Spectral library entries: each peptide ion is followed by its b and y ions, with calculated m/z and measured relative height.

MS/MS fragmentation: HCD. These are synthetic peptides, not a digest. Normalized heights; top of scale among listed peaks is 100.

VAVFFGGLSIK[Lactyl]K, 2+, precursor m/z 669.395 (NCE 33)
147.11 10 y1
171.11 100 b2
270.18 49 b3
347.23 63 y2
417.25 5 b4
460.31 15 y3
461.27 2 y8++
547.34 27 y4
621.34 2 b6
660.43 8 y5
717.45 19 y6
774.47 84 y7
921.54 73 y8
1068.61 55 y9
1167.68 18 y10
1238.71 5 y11

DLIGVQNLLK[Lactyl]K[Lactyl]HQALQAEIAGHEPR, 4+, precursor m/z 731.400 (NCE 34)
175.12 23 y1
201.11 4 y3++
229.12 100 b2
269.64 5 y4++
272.17 59 y2
298.15 5 y5++
333.67 10 y6++
342.20 15 b3
390.21 9 y7++
399.22 26 b4
401.21 7 y3
454.73 3 y8++
498.29 5 b5
538.27 9 y4
586.31 4 y15+++
595.29 47 y5
610.82 6 y11++
646.34 3 y12++
653.01 9 y16+++
666.33 65 y6
690.71 14 y17+++
715.40 7 b18+++
728.40 3 y18+++
766.42 6 y19+++
778.90 21 y14++
779.42 54 y7
809.10 5 y20+++
816.46 3 b13++
878.96 31 y15++
908.46 34 y8
972.55 35 b16++
979.02 37 y16++
979.50 65 y9
1035.56 44 y17++
1092.10 20 y18++
1107.55 39 y10
1149.12 31 y19++
1213.15 11 y20++
1220.64 18 y11
1291.68 23 y12
1419.73 8 y13
1556.79 7 y14

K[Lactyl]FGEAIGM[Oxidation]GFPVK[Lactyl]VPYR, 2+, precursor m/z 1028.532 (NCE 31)
175.12 28 y1
338.18 3 y2
348.19 15 b2
435.24 100 y3
490.23 1 b9++
534.26 18 b4
534.30 35 y4
605.29 23 b5
612.29 5 b11++
718.38 11 b6
734.42 25 y5
775.40 3 b7
811.42 2 b14++
833.49 2 y6
854.94 4 y15++
930.54 64 y7
941.48 1 b16++
979.46 9 b9
1077.61 7 y8
1126.52 11 b10
1134.63 10 y9
1223.58 1 b11
1281.67 10 y10
1338.69 39 y11
1451.77 13 y12
1522.81 8 y13
1708.87 2 y15

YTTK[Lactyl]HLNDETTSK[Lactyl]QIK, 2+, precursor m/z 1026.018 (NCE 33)
147.11 33 y1
260.20 41 y2
265.12 21 b2
388.26 34 y3
566.28 13 b4
587.77 3 b9++
588.37 39 y4
618.31 7 y10++
638.30 4 b10++
675.40 36 y5
703.34 60 b5
743.38 56 y12++
776.45 21 y6
816.43 48 b6
843.44 21 y13++
877.50 27 y7
893.96 15 y14++
930.47 16 b7
944.49 9 y15++
1006.54 35 y8
1045.49 32 b8
1121.57 30 y9
1174.54 26 b9
1235.61 100 y10
1275.59 12 b10
1348.70 84 y11
1376.63 11 b11
1463.66 23 b12
1485.75 68 y12
1663.78 9 b13
1786.92 6 y14
1791.84 11 b14

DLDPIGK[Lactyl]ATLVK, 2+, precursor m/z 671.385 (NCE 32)
147.11 50 y1
229.12 83 b2
246.18 11 y2
344.15 36 b3
359.27 4 y3
366.24 1 y6++
394.75 1 y7++
441.20 44 b4
451.29 4 y8++
460.31 17 y4
492.26 1 b9++
499.82 88 y9++
531.35 18 y5
554.28 13 b5
557.33 11 y10++
598.33 3 b11++
611.30 1 b6
731.47 12 y6
788.49 100 y7
811.42 5 b7
882.46 2 b8
901.57 27 y8
983.50 1 b9
998.62 63 y9
1096.59 1 b10
1113.65 16 y10

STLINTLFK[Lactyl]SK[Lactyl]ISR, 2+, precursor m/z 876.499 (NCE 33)
175.12 28 y1
189.09 11 b2
262.15 21 y2
302.17 30 b3
375.24 11 y3
415.26 5 b4
575.35 13 y4
662.38 45 y5
862.50 39 y6
1009.57 94 y7
1122.65 50 y8
1223.70 47 y9
1337.74 100 y10
1450.83 18 y11

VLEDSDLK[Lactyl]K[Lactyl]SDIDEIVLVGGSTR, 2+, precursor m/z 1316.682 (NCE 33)
175.12 11 y1
213.16 9 b2
276.17 2 y2
342.20 3 b3
363.20 4 y3
420.22 7 y4
457.23 6 b4
477.24 100 y5
544.26 3 b5
576.31 31 y6
659.29 14 b6
689.39 42 y7
744.38 3 b12++
772.37 12 b7
788.46 27 y8
901.55 13 y9
972.49 6 b8
1030.59 22 y10
1145.62 25 y11
1172.60 5 b9
1258.70 19 y12
1373.73 17 y13
1460.76 63 y14
1660.88 35 y15
1860.99 12 y16

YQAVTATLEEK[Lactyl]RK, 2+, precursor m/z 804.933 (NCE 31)
147.11 65 y1
292.13 100 b2
303.21 4 y2
363.17 74 b3
437.75 3 y6++
462.23 19 b4
503.33 12 y3
563.28 1 b5
574.32 24 y9++
623.85 15 y10++
632.37 6 y4
634.32 10 b6
659.37 12 y11++
723.40 6 y12++
761.42 65 y5
874.50 27 y6
975.55 22 y7
977.49 1 b9
1046.58 31 y8
1147.63 64 y9
1246.70 6 y10
1317.74 42 y11

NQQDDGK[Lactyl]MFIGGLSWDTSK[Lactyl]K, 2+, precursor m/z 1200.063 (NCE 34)
147.11 9 y1
243.11 34 b2
347.23 28 y2
434.26 19 y3
486.19 8 b4
535.31 45 y4
601.22 10 b5
650.34 25 y5
836.41 26 y6
858.36 10 b7
923.45 61 y7
1036.53 12 y8
1093.55 20 y9
1150.57 100 y10
1263.66 39 y11
1410.73 24 y12
1541.77 34 y13

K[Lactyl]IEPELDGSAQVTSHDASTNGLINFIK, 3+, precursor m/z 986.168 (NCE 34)
147.11 23 y1
260.20 21 y2
261.16 24 y4++
314.21 100 b2
407.27 17 y3
443.25 89 b3
521.31 37 y4
540.30 4 b4
634.39 16 y5
804.50 62 y7
969.46 20 b18++
1144.58 12 y22++
1240.61 8 b11

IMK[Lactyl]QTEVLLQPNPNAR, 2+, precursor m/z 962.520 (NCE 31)
175.12 17 y1
246.16 10 y2
360.20 3 y3
445.25 22 b3
455.25 2 y8++
457.25 24 y4
571.29 12 y5
573.31 4 b4
668.35 100 y6
674.35 2 b5
677.38 1 b11++
796.41 36 y7
803.40 5 b6
840.46 1 y14++
902.47 7 b7
909.49 38 y8
1015.55 4 b8
1022.57 28 y9
1121.64 22 y10
1128.63 2 b9
1250.69 7 y11
1351.73 25 y12
1353.74 2 b11
1479.79 9 y13
1679.91 2 y14

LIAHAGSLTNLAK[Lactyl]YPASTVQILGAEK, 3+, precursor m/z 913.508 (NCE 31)
147.11 7 y1
227.18 3 b2
276.16 1 y2
347.19 7 y3
382.23 1 b8++
404.21 18 y4
429.26 2 y8++
435.27 1 b4
489.77 4 b10++
506.31 11 b5
517.30 28 y5
523.30 2 y10++
546.31 7 b11++
563.33 3 b6
581.83 4 b12++
607.34 26 y12++
630.38 9 y6
681.89 6 b13++
688.87 11 y13++
758.44 11 y7
763.45 11 b8
824.45 1 y15++
857.51 9 y8
864.49 9 b9
941.51 2 b18++
958.56 7 y9
978.54 19 b10
988.54 2 y18++
1045.59 15 y10
1091.62 15 b11
1116.63 11 y11
1162.66 45 b12
1196.67 1 b23++
1213.68 100 y12
1362.77 21 b13
1376.74 20 y13
1525.84 15 b14
1576.86 4 y14
1647.90 1 y15

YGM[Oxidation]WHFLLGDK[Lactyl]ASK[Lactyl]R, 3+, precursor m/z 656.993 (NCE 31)
175.12 100 y1
221.09 15 b2
367.21 6 y5++
375.24 44 y2
462.27 47 y3
476.21 4 b7++
509.78 14 y8++
533.30 91 y4
639.86 26 y10++
691.27 21 b5
708.39 5 y11++
733.42 53 y5
754.36 10 b12++
838.33 20 b6
848.45 15 y6
905.47 81 y7
951.42 26 b7
1018.55 21 y8
1415.76 3 y11